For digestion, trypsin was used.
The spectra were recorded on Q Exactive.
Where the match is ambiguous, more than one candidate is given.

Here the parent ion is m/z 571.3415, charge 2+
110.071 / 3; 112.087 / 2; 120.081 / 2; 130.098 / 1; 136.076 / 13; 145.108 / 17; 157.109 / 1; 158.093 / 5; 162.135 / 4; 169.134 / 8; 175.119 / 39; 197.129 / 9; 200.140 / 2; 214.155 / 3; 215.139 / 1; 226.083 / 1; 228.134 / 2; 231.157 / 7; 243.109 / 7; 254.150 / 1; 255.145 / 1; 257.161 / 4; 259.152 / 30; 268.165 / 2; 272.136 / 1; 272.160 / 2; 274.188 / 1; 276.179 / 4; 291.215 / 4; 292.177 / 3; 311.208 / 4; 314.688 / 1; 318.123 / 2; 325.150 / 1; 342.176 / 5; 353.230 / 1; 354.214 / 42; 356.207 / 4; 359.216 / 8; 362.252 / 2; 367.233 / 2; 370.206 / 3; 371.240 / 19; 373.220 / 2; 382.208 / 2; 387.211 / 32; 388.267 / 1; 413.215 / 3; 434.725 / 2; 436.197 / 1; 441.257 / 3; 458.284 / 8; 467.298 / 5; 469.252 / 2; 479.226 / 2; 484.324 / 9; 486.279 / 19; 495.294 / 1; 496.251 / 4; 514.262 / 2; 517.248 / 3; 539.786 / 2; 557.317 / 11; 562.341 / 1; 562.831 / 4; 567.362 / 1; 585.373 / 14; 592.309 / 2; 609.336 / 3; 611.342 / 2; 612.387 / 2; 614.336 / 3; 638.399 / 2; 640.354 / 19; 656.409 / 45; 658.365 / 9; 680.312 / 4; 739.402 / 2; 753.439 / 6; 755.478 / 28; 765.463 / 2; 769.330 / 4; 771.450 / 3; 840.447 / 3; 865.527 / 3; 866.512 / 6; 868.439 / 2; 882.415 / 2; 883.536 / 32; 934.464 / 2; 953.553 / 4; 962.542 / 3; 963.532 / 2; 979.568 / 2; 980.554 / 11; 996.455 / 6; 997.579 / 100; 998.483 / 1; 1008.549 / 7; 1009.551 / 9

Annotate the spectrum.
175.119: y1, 274.188: y2, 371.240: y3, 484.324: y4, 585.373: y5, 656.409: y6, 755.478: y7, 883.536: y8, 259.152: b1, 387.211: b2, 486.279: b3, 557.317: b4, 658.365: b5, 771.450: b6, 157.109: y1-H2O, 158.093: y1-NH3, 257.161: y2-NH3, 353.230: y3-H2O, 354.214: y3-NH3, 467.298: y4-NH3, 567.362: y5-H2O, 638.399: y6-H2O, 865.527: y8-H2O, 866.512: y8-NH3, 469.252: b3-NH3, 640.354: b5-H2O, 753.439: b6-H2O, 231.157: a1, 359.216: a2, 458.284: a3, 562.341: p-H2O++, 562.831: p-NH3++, 169.134: internal-PV-CO, 197.129: internal-PV, 200.140: internal-QV-CO, 215.139: internal-TL, 228.134: internal-QV, 254.150: internal-VAT-H2O, 272.160: internal-VAT, 112.087: imm(R-NH3), 145.108: cleaved tag

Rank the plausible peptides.
[iTRAQ4plex]-NQVATLPVR (99%)

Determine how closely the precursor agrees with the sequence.
Since the calculated m/z is 571.3441, the error works out to -4.6 ppm.

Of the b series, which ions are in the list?
b1, b2, b3, b4, b5 and b6.

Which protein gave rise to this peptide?
Heat shock protein beta-9 (Hspb9, Q9DAM3), residues 33 to 41.

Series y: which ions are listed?
y1, y2, y3, y4, y5, y6, y7 and y8.